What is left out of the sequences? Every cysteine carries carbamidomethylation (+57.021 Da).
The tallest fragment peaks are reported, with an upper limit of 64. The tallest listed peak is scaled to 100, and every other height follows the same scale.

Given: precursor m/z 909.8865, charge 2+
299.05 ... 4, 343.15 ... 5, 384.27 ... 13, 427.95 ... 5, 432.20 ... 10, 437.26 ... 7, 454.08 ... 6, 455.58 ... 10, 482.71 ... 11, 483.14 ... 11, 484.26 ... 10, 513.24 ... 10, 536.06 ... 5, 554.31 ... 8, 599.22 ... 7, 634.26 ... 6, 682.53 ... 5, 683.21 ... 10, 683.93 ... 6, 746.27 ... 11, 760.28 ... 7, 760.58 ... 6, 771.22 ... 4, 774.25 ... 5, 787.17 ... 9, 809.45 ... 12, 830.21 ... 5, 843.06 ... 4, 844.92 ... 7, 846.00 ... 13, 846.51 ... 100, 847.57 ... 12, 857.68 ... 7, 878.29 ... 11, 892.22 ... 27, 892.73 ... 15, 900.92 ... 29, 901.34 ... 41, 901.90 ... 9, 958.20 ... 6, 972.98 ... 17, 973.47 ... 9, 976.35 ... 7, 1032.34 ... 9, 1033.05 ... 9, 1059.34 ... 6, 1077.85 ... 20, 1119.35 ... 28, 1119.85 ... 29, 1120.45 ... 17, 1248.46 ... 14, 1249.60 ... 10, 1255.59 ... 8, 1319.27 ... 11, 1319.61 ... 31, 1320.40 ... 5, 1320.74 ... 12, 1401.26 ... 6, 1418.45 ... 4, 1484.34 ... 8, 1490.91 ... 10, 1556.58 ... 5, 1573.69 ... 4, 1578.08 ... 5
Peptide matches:
1. QNSAVAESGEPDSDDAAR (0.99)
Mods: none
Calculated monoisotopic mass: 1817.7664 Da
Precursor mass error: -4.4 ppm
Matched intensity: 45%
Bond coverage: 9 of 17
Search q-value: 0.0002
Protein match: Molybdate-anion transporter (AB1Y20_011666, A0AB34IIT7)
Position in protein: 319-336
Taxon: Prymnesium parvum
Measured neutral mass: 1817.758 Da
Labelled peaks: {"y4": 432.20, "y6": 634.26, "y8": 846.51, "y10": 1032.34, "y11": 1119.35, "y12": 1248.46, "y13": 1319.61, "y14": 1418.45, "b8": 787.17, "b10": 973.47, "b16": 1573.69, "y3-H2O": 299.05, "y9-NH3": 958.20, "b4-NH3": 384.27, "b5-NH3": 483.14, "b6-NH3": 554.31, "b7-NH3": 683.21, "b13-NH3": 1255.59, "b15-H2O": 1484.34, "b16-NH3": 1556.58, "precursor-H2O²⁺": 900.92, "y8 M+1": 847.57, "y12 M+1": 1249.60}

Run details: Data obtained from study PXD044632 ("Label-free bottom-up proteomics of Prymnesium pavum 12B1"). Sample source (organism): Prymnesium parvum. Experimental condition: strain: 12B1; material: lyophilized cell pellet; extract: tryptic peptides (urea/SDS lysate). The protease used was trypsin. Run on Orbitrap Fusion, fragmented with CID. Fragment masses are of low resolution, good to about 0.5 m/z.